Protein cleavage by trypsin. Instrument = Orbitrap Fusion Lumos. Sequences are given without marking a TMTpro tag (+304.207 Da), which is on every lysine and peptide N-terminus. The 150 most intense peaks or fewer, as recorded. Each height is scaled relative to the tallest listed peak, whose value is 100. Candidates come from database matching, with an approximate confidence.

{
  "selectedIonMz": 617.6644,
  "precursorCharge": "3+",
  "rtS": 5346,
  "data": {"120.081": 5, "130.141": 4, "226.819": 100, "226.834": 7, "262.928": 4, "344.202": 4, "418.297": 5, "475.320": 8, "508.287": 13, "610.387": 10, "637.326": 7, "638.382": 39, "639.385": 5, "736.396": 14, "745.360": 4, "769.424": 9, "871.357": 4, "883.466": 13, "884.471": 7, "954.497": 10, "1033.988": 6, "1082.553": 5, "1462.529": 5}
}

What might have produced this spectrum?
1. LGYMQAFVEYGIR [99%]

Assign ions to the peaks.
* 638.38 = b3
* 736.40 = y6
* 883.47 = y7
* 508.29 = y4
* 954.50 = y8
* 610.39 = a3
* 769.42 = b4
* 475.32 = b2
* 884.47 = y7 M+1
* 637.33 = y5
* 639.39 = b3 M+1
* 1082.55 = y9
* 418.30 = b1
* 120.08 = F immonium
* 130.14 = reporter ion

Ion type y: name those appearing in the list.
y4, y5, y6, y7, y8 and y9.

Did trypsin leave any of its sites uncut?
Missed cleavages: none.

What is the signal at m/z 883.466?
m/z 883.466 is identified as y7, representing the last 7 residues (FVEYGIR), charge 1+.

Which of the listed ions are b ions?
b1, b2, b3 and b4.